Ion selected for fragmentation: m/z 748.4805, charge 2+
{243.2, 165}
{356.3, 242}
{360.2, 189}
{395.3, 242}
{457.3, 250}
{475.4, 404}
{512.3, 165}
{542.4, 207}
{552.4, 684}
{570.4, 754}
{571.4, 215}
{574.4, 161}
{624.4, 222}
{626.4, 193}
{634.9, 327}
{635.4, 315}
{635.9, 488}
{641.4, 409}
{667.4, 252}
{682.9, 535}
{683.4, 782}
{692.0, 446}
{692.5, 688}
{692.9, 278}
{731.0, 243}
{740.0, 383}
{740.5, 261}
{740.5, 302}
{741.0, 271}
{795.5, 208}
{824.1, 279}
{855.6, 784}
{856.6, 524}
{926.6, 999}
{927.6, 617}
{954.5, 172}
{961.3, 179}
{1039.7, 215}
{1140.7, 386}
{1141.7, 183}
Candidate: INKTIAPALVSKKL, probability 99%
Mods: none
Share of listed intensity explained: 60%
Bonds covered: 8 of 13
Protein match: Alpha-enolase (ENO1, P06733)
Protein positions: 69-82
Neutral mass: 1494.946 Da
Order taken from the database: P7-L9, S11-L14
Matched peaks: y_2-NH3 (243.2), b_3 (356.3), b_4 (457.3), y_4 (475.4), a_5 (542.4), b_5-H2O (552.4), b_5 (570.4), b_5 M+1 (571.4), y_5 (574.4), b_6-NH3 (624.4), y_12++ (634.9), b_6 (641.4), b_13++ or y_13-H2O++ (682.9), y_13++ (692.0), y_8 (855.6), y_8 M+1 (856.6), y_9 (926.6), y_9 M+1 (927.6), y_10 (1039.7), y_11 (1140.7), y_11 M+1 (1141.7)

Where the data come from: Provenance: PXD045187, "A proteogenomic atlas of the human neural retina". The material is from Homo sapiens. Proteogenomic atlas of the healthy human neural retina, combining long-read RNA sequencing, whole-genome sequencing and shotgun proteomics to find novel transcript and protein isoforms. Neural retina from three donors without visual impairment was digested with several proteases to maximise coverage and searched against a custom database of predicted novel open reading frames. Experimental condition: material: neural retina; clinical group: healthy (no visual impairment). Protease used: chymotrypsin. MS/MS acquired on timsTOF Pro 2. The fragment scans are low resolution (about ±0.5 m/z).